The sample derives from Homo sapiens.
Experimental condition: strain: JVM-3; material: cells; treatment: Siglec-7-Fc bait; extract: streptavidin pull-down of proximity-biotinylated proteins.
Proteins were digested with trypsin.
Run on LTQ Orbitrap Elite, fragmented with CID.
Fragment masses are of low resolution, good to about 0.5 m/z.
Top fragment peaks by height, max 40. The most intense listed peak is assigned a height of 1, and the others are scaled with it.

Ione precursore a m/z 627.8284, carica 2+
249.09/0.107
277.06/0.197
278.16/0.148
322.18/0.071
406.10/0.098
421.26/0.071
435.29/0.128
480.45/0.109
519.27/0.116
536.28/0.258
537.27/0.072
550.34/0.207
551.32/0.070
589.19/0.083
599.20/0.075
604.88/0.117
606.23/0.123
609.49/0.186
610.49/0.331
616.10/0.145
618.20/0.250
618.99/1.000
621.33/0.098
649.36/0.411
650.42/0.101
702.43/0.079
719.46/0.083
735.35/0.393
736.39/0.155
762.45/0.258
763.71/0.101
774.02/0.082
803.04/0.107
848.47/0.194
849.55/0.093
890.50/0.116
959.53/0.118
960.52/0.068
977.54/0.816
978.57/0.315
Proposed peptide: YNSQLLS[Formyl]FVR, 90%
PTMs: formylation on S7; Calculated mass: 1253.6404 Da; Precursor mass error: +1.4 ppm; Share of listed intensity explained: 55%; Backbone bonds with an ion: 6 of 9; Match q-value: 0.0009; Protein match: Transferrin receptor protein 1 (TFRC, P02786); Residues: 614-623; Protein's organism: Homo sapiens
Assigned peaks: [(421.26, "y3"), (480.45, "y8-H2O++"), (519.27, "y4-NH3"), (536.28, "y4"), (537.27, "y4 13C"), (589.19, "b5-NH3"), (606.23, "b5"), (618.99, "p-H2O++"), (649.36, "y5"), (650.42, "y5 13C"), (702.43, "b6-NH3"), (719.46, "b6"), (762.45, "y6"), (890.50, "y7"), (959.53, "y8-H2O"), (977.54, "y8"), (978.57, "y8 13C")]